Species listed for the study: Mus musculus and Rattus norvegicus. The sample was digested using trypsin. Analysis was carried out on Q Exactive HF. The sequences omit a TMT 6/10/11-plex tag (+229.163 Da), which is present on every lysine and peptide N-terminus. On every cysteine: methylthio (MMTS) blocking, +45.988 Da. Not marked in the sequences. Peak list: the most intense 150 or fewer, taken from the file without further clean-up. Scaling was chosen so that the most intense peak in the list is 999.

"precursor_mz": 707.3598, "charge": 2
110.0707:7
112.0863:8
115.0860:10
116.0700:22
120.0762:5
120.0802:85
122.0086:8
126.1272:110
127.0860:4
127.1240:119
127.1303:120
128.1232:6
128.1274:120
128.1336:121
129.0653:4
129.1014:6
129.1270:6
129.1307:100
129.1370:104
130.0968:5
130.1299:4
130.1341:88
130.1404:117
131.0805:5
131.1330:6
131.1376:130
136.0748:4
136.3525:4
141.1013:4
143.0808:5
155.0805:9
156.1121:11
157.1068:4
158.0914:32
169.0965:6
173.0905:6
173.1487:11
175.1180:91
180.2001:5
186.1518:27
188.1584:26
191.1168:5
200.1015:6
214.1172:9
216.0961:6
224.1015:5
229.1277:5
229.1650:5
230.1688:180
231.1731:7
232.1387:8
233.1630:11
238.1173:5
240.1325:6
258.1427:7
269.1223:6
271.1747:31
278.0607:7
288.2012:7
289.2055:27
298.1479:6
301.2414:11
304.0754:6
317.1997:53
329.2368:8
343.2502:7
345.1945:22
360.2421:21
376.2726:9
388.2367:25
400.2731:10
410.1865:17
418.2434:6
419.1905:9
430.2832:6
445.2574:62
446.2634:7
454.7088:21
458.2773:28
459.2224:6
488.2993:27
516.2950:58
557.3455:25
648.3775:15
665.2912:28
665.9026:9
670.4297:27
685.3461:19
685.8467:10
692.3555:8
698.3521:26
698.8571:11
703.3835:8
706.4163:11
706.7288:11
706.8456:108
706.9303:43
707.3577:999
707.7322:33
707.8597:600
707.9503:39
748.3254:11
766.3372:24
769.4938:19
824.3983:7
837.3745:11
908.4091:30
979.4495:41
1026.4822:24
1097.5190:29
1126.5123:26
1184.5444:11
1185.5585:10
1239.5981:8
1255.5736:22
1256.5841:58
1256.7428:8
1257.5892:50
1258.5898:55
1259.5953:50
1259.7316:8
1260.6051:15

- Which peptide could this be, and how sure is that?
  SAGACTAAAFLR
Confidence: 99%

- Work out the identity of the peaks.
  112.0863 → R-NH3 immonium
115.0860 → int AA-CO
120.0802 → F immonium
126.1272 → reporter ion
127.1240 → reporter ion
127.1303 → reporter ion
128.1232 → reporter ion
128.1274 → reporter ion
128.1336 → reporter ion
129.0653 → int AG
129.1270 → reporter ion
129.1307 → reporter ion
129.1370 → reporter ion
130.1299 → reporter ion
130.1341 → reporter ion
130.1404 → reporter ion
131.1330 → reporter ion
131.1376 → reporter ion
143.0808 → int AA
155.0805 → int TA-H2O
157.1068 → y1-H2O
158.0914 → y1-NH3
173.0905 → int TA
175.1180 → y1
200.1015 → int AGA
214.1172 → int AAA
230.1688 → tag ion
231.1731 → tag ion+i
271.1747 → y2-NH3
278.0607 → int GAC
288.2012 → y2
289.2055 → a1
317.1997 → b1
360.2421 → a2
388.2367 → b2
418.2434 → y3-NH3
445.2574 → b3
446.2634 → b3+i
488.2993 → a4
516.2950 → b4
648.3775 → y6
665.2912 → b5
698.3521 → precursor-H2O²⁺
698.8571 → precursor-H2O²⁺+i
707.3577 → precursor²⁺
707.8597 → precursor²⁺+i
748.3254 → b6-H2O
766.3372 → b6
837.3745 → b7
908.4091 → b8
979.4495 → b9
1026.4822 → y10
1097.5190 → y11
1126.5123 → b10
1239.5981 → b11

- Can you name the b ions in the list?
  b1, b2, b3, b4, b5, b6, b7, b8, b9, b10 and b11.

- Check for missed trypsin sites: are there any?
  Zero missed sites.